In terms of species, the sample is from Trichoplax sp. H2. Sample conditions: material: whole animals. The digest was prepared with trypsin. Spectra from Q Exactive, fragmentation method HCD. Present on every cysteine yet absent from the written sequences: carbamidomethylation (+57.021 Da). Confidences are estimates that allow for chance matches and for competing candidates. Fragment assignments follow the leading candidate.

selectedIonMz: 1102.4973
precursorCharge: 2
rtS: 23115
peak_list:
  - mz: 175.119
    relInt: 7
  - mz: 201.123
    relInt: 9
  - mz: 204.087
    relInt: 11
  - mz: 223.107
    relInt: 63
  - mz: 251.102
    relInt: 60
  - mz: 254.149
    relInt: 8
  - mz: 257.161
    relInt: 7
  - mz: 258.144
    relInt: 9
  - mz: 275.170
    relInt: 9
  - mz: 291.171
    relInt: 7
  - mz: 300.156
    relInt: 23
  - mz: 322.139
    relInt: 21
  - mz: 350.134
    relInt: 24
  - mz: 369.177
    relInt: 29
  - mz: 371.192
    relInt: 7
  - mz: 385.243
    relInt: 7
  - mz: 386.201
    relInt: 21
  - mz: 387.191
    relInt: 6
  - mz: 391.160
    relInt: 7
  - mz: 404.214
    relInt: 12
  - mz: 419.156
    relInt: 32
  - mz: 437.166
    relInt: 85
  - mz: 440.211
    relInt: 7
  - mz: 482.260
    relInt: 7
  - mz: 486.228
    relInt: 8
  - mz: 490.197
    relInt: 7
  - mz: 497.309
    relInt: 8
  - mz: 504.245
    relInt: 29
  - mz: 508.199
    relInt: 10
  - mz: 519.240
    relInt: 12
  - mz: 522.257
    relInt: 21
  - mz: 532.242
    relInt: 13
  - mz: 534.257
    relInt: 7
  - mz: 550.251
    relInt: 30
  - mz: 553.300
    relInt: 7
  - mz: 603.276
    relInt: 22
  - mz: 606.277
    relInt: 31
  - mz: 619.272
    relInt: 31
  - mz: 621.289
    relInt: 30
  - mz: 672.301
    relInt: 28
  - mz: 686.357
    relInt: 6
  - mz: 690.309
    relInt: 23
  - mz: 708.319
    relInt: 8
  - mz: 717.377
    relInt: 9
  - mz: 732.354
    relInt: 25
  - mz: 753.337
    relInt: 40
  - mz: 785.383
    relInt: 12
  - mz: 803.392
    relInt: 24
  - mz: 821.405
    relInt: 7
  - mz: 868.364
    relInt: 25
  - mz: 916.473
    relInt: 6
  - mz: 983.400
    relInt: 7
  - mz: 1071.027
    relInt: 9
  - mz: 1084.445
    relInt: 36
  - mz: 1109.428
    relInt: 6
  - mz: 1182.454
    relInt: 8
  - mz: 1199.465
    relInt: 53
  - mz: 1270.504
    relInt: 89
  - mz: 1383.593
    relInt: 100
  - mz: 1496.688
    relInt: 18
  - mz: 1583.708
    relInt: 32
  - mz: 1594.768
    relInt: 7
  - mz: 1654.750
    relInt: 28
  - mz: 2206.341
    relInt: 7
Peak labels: {"201.123": "internal SI", "223.107": "a2", "251.102": "b2", "257.161": "y2-H2O", "258.144": "y2-NH3", "275.170": "y2", "300.156": "internal ADI", "322.139": "b3", "350.134": "internal YAD", "371.192": "internal ADIA", "385.243": "internal IASI", "386.201": "y3-H2O", "387.191": "y3-NH3", "404.214": "y3", "419.156": "b4-H2O", "437.166": "b4", "519.240": "y4", "522.257": "a5", "532.242": "b5-H2O", "550.251": "b5", "603.276": "b6-H2O", "606.277": "y5", "621.289": "b6", "690.309": "b7-H2O", "708.319": "b7", "753.337": "y6", "803.392": "b8-H2O", "821.405": "b8", "868.364": "y7", "916.473": "b9-H2O", "983.400": "y8", "1084.445": "y9", "1182.454": "y10-NH3", "1199.465": "y10", "1270.504": "y11", "1383.593": "y12", "1496.688": "y13", "1583.708": "y14", "1654.750": "y15"}
Possible identities: {"SYADIASILADTDDFSDEQK": 0.99}
Modified residues: none | Formula: C94H142N22O39 | Error: -0.2 ppm | Intensity explained: 78% | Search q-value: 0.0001 | Order not shown by the fragments: S1-Y2, Q19-K20